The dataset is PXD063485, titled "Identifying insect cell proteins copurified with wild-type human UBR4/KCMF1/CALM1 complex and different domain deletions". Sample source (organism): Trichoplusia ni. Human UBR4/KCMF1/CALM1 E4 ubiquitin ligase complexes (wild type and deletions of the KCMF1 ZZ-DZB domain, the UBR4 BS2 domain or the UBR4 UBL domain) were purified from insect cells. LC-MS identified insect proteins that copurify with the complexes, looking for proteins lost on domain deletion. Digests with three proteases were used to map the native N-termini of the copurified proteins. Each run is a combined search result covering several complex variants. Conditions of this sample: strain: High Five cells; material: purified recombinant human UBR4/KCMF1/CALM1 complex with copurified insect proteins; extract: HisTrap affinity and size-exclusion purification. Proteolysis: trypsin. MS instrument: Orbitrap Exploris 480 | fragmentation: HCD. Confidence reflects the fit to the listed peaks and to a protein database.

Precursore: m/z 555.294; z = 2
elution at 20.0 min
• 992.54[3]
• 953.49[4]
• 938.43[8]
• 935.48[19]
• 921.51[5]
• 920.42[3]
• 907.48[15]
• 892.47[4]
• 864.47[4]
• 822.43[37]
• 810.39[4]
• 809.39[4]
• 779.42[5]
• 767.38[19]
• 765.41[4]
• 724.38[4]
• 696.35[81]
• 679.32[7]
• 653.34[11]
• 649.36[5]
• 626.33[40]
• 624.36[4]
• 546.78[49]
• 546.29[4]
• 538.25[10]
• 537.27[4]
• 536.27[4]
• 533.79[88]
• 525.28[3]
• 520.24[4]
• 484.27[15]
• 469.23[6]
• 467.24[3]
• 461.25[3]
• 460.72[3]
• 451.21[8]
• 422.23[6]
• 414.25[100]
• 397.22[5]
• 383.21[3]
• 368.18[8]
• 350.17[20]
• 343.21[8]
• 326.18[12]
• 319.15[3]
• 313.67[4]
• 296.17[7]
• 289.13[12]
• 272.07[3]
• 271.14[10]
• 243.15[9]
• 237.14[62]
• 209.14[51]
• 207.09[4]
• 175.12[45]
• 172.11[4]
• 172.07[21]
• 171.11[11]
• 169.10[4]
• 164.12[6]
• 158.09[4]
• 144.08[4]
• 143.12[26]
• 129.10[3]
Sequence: QAGARPDAPAR
Assignment confidence: toss-up, 40%
Also possible: QAGARPDPAAR - long shot, 35%
Precursor neutral mass: 1108.573 Da
Fragment ions (best match): 158.09 is y1-NH3, 169.10 is int(AP), 172.11 is a2, 175.12 is y1, 313.67 is y6^2+, 326.18 is y3-NH3, 343.21 is y3, 383.21 is y7-NH3^2+, 397.22 is y4-NH3, 414.25 is y4, 467.24 is b5-NH3, 484.27 is b5, 546.29 is precursor-H2O^2+, 546.78 is precursor-NH3^2+, 626.33 is y6, 679.32 is b7-NH3, 696.35 is b7, 765.41 is y7-NH3, 767.38 is b8, 907.48 is a10, 935.48 is b10